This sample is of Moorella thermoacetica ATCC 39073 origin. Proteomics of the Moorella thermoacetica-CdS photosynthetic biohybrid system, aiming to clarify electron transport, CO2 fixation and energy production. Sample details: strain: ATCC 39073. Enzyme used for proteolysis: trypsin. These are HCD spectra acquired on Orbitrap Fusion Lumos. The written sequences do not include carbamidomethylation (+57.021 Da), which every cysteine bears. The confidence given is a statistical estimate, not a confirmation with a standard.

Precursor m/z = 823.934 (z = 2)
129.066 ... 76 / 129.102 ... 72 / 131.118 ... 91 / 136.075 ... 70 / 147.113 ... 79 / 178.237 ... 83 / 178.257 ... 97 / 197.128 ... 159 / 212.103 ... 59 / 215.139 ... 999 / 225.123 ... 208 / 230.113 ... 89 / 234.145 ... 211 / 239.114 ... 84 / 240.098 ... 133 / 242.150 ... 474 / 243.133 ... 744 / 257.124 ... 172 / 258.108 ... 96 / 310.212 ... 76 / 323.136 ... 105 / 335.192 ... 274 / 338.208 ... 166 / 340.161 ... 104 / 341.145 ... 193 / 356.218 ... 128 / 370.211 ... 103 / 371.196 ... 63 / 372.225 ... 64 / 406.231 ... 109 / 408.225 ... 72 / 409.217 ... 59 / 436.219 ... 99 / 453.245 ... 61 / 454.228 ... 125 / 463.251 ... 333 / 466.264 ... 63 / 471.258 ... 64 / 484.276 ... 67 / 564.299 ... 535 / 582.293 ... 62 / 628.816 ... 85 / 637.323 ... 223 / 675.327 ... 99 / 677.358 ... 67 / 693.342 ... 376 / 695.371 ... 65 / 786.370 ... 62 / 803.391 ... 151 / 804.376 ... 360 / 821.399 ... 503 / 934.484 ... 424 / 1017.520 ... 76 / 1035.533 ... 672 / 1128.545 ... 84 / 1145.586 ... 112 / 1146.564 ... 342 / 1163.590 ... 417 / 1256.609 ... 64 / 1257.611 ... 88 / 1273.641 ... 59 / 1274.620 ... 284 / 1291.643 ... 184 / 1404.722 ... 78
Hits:
1. EIIQQTIQETGATSK (very strong, 99%)
Mods: none | Elemental formula: C69H119N19O27 | Intensity explained: 83% | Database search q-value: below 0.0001 | Organism: Moorella thermoacetica | Neutral mass: 1645.853 Da | Stretches of unproven order: E1-I2
Interpreted peaks: y1 at 147.113, y2 at 234.145, y3 at 335.192, y4 at 406.231, y5 at 463.251, y6 at 564.299, y7 at 693.342, y8 at 821.399, y9 at 934.484, y10 at 1035.533, y11 at 1163.590, y11 2+ at 582.293, y12 at 1291.643, y13 at 1404.722, b2 at 243.133, b3 at 356.218, b4 at 484.276, y1-H2O at 129.102, y7-H2O at 675.327, y8-H2O at 803.391, y8-NH3 at 804.376, y10-H2O at 1017.520, y11-H2O at 1145.586, y11-NH3 at 1146.564, y12-H2O at 1273.641, y12-NH3 at 1274.620, y12-H2O 2+ at 637.323, b2-H2O at 225.123, b3-H2O at 338.208, b4-H2O at 466.264, b6-H2O at 695.371, a2 at 215.139, int GA at 129.066, int QT-H2O at 212.103, int QT at 230.113, int QE-H2O at 240.098, int IQ at 242.150, int QQ at 257.124, int QE at 258.108, int IQQ at 370.211, int IQQT at 471.258